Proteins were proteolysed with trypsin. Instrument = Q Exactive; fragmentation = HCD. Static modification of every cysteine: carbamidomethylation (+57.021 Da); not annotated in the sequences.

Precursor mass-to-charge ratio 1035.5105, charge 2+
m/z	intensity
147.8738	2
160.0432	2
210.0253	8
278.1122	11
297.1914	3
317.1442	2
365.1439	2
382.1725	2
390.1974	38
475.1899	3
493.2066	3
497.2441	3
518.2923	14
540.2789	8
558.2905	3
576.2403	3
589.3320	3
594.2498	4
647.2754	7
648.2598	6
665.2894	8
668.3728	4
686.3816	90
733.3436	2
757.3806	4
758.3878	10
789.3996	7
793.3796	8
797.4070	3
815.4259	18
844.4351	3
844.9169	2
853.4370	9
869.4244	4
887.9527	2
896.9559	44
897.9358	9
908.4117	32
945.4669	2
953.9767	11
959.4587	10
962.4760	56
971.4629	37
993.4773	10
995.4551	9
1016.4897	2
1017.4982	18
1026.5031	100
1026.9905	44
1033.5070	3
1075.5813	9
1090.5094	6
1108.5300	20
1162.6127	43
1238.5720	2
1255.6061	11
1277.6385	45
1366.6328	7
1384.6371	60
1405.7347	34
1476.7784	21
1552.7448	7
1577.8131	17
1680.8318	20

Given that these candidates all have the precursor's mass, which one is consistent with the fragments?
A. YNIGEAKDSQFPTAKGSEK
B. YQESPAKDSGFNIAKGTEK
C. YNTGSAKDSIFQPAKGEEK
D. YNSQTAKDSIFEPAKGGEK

D. Matched ions (b and y): 5 for A, 3 for B, 7 for C and 31 for D.

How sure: firm
Fragment ions: 278.11: b(2) | 297.19: int. PAK | 317.14: int. SQT | 365.14: b(3) | 390.20: y(4) | 475.19: b(4)-H2O | 493.21: b(4) | 518.29: y(5) | 540.28: int. PAKGGE | 576.24: b(5)-H2O | 589.33: y(6) | 594.25: b(5) | 647.28: b(6)-H2O | 648.26: b(6)-NH3 | 665.29: b(6) | 668.37: y(7)-H2O | 686.38: y(7) | 789.40: y(15)²⁺ | 793.38: b(7) | 797.41: y(8)-H2O | 815.43: y(8) | 844.44: y(16)-H2O²⁺ | 844.92: y(16)-NH3²⁺ | 853.44: y(16)²⁺ | 869.42: b(16)²⁺ | 887.95: y(17)-H2O²⁺ | 896.96: y(17)²⁺ | 897.94: b(17)²⁺ | 908.41: b(8) | 945.47: y(9)-NH3 | 953.98: y(18)²⁺ | 962.48: y(9) | 995.46: b(9) | 1026.50: precursor-H2O²⁺ | 1026.99: precursor-NH3²⁺ | 1075.58: y(10) | 1090.51: b(10)-H2O | 1108.53: b(10) | 1162.61: y(11) | 1238.57: b(11)-NH3 | 1255.61: b(11) | 1277.64: y(12) | 1366.63: b(12)-H2O | 1384.64: b(12) | 1405.73: y(13) | 1476.78: y(14) | 1552.74: b(14) | 1577.81: y(15) | 1680.83: b(15)